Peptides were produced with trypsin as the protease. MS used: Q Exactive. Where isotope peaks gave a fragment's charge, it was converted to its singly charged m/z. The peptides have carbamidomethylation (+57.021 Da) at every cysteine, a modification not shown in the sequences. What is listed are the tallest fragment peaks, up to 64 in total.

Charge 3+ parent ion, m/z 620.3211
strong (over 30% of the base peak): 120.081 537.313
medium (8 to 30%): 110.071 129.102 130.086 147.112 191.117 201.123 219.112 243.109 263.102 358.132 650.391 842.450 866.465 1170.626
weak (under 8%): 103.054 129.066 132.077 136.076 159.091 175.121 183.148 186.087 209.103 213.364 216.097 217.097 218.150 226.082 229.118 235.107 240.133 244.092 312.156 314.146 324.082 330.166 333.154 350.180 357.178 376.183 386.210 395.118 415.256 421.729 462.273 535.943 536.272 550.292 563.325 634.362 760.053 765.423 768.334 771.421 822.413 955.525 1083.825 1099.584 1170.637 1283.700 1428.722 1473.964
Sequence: FANQDIAGSIAHATMLAK
Confidence: firm, 99%
Close rivals: none found
Modified residues: none; Molecular formula: C81H131N23O25S; Precursor mass error: +0.4 ppm; Explained intensity: 66%; Bond coverage: 13 of 17; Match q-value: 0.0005; Neutral mass: 1857.941 Da; Residues whose order the peaks leave open: F1-A2, Q4-D5, G8-S9, M15-L16
Matched peaks: y1 (147.112), y2 (218.150), y4 (462.273), y5 (563.325), y6 (634.362), y7 (771.421), y7^2 (386.210), y8 (842.450), y8^2 (421.729), y9 (955.525), y11 (1099.584), y11^2 (550.292), y12 (1170.626), y13 (1283.700), b2 (219.112), b3 (333.154), y1-H2O (129.102), y1-NH3 (130.086), y2-NH3 (201.123), a2 (191.117), int AG (129.066), int AN (186.087), int AH (209.103), int AGS (216.097), int DI (229.118), int NQ (243.109), int QD (244.092), int ANQ (314.146), int QDI (357.178), int NQD (358.132), immonium H (110.071), immonium F (120.081)